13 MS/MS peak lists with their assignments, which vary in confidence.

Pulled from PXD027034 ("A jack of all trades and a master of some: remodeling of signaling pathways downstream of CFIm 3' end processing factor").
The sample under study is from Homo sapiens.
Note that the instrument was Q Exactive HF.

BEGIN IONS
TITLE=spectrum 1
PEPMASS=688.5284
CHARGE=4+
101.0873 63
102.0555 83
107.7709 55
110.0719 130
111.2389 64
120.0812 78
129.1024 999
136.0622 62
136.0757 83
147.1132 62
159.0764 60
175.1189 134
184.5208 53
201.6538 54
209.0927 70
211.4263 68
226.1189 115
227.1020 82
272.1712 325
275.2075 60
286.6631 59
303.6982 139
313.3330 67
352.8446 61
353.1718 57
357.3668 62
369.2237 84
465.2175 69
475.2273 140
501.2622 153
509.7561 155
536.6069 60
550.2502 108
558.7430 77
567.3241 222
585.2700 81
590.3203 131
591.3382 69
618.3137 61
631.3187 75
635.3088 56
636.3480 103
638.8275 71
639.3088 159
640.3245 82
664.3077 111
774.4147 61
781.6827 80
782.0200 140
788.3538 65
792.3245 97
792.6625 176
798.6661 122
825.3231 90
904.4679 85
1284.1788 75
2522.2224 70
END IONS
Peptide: unidentified
Precursor neutral mass: 2750.084 Da

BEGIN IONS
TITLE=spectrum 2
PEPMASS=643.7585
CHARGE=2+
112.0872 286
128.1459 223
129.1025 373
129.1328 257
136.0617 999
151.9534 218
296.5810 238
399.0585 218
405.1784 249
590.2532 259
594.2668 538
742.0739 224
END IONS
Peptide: not identified
Precursor neutral mass: 1285.502 Da

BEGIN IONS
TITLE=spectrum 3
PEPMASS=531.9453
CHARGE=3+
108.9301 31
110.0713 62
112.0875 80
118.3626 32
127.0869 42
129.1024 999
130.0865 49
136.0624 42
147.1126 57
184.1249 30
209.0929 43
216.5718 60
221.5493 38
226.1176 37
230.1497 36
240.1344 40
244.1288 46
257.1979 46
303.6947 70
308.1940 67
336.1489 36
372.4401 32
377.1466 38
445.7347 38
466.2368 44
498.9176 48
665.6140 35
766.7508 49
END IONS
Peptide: no reliable match
Precursor neutral mass: 1592.814 Da

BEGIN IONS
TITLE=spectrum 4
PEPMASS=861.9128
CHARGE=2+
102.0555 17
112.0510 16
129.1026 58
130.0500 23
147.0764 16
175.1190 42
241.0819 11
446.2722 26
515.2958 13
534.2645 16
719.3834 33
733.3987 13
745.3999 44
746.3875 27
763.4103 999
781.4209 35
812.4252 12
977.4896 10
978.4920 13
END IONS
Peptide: unknown
Precursor neutral mass: 1721.811 Da

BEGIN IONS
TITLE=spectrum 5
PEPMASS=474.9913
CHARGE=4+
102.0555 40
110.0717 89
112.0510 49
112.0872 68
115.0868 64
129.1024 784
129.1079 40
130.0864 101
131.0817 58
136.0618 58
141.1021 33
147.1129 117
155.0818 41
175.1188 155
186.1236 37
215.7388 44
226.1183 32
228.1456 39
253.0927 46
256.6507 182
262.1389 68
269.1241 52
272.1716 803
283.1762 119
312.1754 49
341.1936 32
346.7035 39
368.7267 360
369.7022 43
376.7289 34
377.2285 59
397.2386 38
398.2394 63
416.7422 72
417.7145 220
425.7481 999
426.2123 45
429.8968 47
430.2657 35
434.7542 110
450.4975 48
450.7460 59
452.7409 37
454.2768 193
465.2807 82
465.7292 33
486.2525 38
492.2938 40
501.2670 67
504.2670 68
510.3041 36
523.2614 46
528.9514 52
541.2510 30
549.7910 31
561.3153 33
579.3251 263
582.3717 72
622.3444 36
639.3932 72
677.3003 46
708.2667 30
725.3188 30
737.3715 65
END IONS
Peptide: no peptide assigned
Precursor neutral mass: 1895.936 Da

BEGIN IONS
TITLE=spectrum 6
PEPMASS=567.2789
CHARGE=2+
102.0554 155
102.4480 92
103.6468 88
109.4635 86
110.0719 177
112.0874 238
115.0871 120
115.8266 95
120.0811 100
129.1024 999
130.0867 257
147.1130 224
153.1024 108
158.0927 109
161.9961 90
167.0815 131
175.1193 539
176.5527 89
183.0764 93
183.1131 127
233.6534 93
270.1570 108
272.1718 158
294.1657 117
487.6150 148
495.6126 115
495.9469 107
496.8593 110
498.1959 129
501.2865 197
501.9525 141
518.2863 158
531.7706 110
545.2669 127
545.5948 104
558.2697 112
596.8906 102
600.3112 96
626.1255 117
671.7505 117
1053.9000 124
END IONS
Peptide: no reliable match
Precursor neutral mass: 1132.543 Da

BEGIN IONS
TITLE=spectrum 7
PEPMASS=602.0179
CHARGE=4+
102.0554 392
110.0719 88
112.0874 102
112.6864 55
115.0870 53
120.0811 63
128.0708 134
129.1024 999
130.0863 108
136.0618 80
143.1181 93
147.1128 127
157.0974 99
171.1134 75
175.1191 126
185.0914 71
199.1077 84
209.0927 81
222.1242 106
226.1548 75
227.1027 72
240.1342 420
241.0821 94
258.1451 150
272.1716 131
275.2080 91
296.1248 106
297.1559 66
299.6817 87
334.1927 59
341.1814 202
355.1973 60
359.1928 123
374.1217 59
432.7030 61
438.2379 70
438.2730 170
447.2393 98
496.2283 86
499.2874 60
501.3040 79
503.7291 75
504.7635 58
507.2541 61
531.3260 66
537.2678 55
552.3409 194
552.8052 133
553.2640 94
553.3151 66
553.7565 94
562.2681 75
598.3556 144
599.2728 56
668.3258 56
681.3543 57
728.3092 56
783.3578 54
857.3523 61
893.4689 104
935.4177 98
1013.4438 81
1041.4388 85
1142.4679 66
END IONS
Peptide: no reliable match
Precursor neutral mass: 2404.042 Da

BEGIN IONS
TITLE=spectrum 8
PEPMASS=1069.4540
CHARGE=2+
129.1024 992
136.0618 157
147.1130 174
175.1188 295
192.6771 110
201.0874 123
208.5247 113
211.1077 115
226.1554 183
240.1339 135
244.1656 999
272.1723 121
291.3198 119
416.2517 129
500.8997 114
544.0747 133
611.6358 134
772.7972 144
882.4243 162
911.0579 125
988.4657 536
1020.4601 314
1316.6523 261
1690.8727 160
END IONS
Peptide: none found
Precursor neutral mass: 2136.893 Da

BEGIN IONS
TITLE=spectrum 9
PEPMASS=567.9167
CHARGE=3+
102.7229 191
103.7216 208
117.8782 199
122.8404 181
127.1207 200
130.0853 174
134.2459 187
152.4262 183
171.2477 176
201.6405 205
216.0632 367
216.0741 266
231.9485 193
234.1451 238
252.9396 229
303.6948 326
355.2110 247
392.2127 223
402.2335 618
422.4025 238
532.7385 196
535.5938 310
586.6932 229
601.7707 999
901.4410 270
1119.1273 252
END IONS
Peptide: unidentified
Precursor neutral mass: 1700.728 Da

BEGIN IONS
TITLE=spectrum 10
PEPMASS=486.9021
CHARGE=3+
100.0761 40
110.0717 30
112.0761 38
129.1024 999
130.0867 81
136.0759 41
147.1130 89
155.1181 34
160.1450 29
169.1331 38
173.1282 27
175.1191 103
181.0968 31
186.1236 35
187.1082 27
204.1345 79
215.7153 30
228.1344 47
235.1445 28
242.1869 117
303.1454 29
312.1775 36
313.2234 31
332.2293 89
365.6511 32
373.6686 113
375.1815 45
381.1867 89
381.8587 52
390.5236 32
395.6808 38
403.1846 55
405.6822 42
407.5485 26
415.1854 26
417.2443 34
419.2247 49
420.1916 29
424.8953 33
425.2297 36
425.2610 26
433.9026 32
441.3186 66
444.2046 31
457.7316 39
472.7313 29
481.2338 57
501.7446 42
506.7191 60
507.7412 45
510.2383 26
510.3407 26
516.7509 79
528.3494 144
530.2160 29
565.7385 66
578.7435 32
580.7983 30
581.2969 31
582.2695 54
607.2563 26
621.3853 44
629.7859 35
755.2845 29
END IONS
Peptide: unknown
Precursor neutral mass: 1457.684 Da

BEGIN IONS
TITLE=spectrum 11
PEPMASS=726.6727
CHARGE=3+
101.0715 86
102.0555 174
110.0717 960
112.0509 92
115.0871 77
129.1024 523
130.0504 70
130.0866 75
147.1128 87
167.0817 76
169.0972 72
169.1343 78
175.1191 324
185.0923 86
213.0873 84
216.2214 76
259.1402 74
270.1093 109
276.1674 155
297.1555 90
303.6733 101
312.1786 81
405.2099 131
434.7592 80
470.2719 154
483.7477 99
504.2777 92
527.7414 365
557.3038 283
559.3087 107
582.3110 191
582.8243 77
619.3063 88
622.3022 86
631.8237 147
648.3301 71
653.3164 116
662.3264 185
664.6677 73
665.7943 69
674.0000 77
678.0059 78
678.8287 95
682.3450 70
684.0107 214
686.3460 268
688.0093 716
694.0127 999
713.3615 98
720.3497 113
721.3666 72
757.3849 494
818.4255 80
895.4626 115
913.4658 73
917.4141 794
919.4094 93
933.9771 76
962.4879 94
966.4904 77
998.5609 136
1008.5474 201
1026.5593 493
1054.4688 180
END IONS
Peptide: unassigned
Precursor neutral mass: 2176.996 Da

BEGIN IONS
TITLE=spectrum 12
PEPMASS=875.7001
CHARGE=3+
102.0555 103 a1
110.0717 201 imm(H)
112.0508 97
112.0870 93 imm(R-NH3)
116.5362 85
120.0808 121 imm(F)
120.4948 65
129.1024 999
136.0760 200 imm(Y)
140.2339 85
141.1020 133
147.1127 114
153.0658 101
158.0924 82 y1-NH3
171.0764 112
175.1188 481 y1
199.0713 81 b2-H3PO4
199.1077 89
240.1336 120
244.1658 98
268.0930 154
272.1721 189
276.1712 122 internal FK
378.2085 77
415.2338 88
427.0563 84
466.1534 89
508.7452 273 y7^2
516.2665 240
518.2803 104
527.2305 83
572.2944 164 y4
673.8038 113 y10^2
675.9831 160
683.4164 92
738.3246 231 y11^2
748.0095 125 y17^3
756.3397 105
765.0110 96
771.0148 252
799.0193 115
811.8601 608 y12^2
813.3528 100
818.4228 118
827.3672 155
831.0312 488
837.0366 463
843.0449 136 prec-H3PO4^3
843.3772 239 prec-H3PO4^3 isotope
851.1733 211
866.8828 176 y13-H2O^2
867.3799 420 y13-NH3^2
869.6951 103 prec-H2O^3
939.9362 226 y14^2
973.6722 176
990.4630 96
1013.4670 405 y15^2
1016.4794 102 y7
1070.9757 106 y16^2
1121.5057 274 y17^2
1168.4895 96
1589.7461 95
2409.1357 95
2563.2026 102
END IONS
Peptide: ES(ph)STDFKQFETNDQC(cam)RPYHR
Confidence in the match: 55%
Runners-up: ESS(ph)TDFKQFETNDQC(cam)RPYHR (40%)
Precursor neutral mass: 2624.078 Da

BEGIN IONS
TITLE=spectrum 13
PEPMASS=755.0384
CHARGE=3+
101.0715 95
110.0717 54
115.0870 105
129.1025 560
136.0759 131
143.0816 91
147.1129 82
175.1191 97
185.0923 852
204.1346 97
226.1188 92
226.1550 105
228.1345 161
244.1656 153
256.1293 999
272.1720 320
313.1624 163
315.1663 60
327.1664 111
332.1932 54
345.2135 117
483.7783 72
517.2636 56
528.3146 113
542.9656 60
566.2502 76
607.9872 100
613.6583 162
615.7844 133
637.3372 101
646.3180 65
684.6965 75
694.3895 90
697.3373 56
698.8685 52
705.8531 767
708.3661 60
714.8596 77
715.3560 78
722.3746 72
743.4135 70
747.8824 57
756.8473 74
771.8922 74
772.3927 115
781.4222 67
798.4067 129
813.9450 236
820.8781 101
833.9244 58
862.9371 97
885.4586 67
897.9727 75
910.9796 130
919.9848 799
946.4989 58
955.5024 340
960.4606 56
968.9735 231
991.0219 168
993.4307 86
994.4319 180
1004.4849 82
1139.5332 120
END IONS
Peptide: not identified
Precursor neutral mass: 2262.093 Da